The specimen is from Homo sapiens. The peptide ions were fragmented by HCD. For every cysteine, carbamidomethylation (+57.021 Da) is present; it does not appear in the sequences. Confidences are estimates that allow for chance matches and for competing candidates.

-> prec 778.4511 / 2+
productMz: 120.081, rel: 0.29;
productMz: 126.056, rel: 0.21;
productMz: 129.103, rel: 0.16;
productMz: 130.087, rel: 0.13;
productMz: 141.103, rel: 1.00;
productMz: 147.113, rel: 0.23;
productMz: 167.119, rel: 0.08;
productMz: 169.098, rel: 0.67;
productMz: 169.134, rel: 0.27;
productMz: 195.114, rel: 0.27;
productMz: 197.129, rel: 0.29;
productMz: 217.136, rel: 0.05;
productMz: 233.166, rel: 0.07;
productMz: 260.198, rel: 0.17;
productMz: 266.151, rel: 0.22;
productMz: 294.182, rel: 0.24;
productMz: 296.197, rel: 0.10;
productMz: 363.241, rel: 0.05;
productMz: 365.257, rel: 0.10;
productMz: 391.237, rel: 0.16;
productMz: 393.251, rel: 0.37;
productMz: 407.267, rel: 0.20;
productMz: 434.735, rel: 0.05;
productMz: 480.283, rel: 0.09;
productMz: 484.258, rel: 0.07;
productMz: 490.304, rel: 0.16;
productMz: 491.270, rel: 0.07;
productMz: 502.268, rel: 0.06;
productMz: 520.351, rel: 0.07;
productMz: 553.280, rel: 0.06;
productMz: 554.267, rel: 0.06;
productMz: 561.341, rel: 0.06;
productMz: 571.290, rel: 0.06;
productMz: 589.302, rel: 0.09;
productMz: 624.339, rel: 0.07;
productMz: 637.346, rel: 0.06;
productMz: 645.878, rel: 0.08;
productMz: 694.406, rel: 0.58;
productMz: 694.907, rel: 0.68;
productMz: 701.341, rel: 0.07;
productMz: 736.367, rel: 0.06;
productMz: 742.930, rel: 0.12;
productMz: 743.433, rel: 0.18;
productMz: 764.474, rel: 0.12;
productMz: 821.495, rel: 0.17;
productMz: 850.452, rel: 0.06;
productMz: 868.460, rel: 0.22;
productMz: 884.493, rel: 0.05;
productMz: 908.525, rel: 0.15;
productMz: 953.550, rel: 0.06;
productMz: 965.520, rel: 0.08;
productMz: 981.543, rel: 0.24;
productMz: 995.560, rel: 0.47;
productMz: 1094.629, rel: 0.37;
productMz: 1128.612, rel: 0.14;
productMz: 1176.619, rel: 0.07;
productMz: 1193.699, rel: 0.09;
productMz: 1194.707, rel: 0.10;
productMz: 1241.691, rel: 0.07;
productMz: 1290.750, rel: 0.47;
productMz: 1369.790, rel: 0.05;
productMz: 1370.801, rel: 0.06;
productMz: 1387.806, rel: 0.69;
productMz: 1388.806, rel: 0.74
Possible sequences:
#1 APPPVVSSGPFLFIK (confident, 99%)
Mods: none; Species: Homo sapiens; Order not fixed by the main ion series: P10-F11
Identified fragments:
productMz: 120.081, rel: 0.29, label: imm. F;
productMz: 126.056, rel: 0.21, label: ?;
productMz: 129.103, rel: 0.16, label: y1-H2O;
productMz: 130.087, rel: 0.13, label: y1-NH3;
productMz: 141.103, rel: 1.00, label: a2;
productMz: 147.113, rel: 0.23, label: y1;
productMz: 167.119, rel: 0.08, label: internal PP-CO;
productMz: 169.098, rel: 0.67, label: b2;
productMz: 169.134, rel: 0.27, label: internal PV-CO;
productMz: 195.114, rel: 0.27, label: internal PP;
productMz: 197.129, rel: 0.29, label: internal PV;
productMz: 217.136, rel: 0.05, label: ?;
productMz: 233.166, rel: 0.07, label: ?;
productMz: 260.198, rel: 0.17, label: y2;
productMz: 266.151, rel: 0.22, label: b3;
productMz: 294.182, rel: 0.24, label: internal PPV;
productMz: 296.197, rel: 0.10, label: internal PVV;
productMz: 363.241, rel: 0.05, label: ?;
productMz: 365.257, rel: 0.10, label: ?;
productMz: 391.237, rel: 0.16, label: internal PPPV;
productMz: 393.251, rel: 0.37, label: internal PPVV;
productMz: 407.267, rel: 0.20, label: y3;
productMz: 434.735, rel: 0.05, label: ?;
productMz: 480.283, rel: 0.09, label: internal PPVVS;
productMz: 484.258, rel: 0.07, label: ?;
productMz: 490.304, rel: 0.16, label: internal PPPVV;
productMz: 491.270, rel: 0.07, label: ?;
productMz: 502.268, rel: 0.06, label: ?;
productMz: 520.351, rel: 0.07, label: y4;
productMz: 553.280, rel: 0.06, label: ?;
productMz: 554.267, rel: 0.06, label: ?;
productMz: 561.341, rel: 0.06, label: b6;
productMz: 571.290, rel: 0.06, label: ?;
productMz: 589.302, rel: 0.09, label: ?;
productMz: 624.339, rel: 0.07, label: ?;
productMz: 637.346, rel: 0.06, label: ?;
productMz: 645.878, rel: 0.08, label: y12²⁺;
productMz: 694.406, rel: 0.58, label: y13²⁺;
productMz: 694.907, rel: 0.68, label: y13²⁺ iso1;
productMz: 701.341, rel: 0.07, label: ?;
productMz: 736.367, rel: 0.06, label: ?;
productMz: 742.930, rel: 0.12, label: y14²⁺;
productMz: 743.433, rel: 0.18, label: y14²⁺ iso1;
productMz: 764.474, rel: 0.12, label: y6;
productMz: 821.495, rel: 0.17, label: y7;
productMz: 850.452, rel: 0.06, label: ?;
productMz: 868.460, rel: 0.22, label: ?;
productMz: 884.493, rel: 0.05, label: ?;
productMz: 908.525, rel: 0.15, label: y8;
productMz: 953.550, rel: 0.06, label: ?;
productMz: 965.520, rel: 0.08, label: ?;
productMz: 981.543, rel: 0.24, label: ?;
productMz: 995.560, rel: 0.47, label: y9;
productMz: 1094.629, rel: 0.37, label: y10;
productMz: 1128.612, rel: 0.14, label: ?;
productMz: 1176.619, rel: 0.07, label: ?;
productMz: 1193.699, rel: 0.09, label: y11;
productMz: 1194.707, rel: 0.10, label: y11 iso1;
productMz: 1241.691, rel: 0.07, label: ?;
productMz: 1290.750, rel: 0.47, label: y12;
productMz: 1369.790, rel: 0.05, label: y13-H2O;
productMz: 1370.801, rel: 0.06, label: y13-H2O iso1;
productMz: 1387.806, rel: 0.69, label: y13;
productMz: 1388.806, rel: 0.74, label: y13 iso1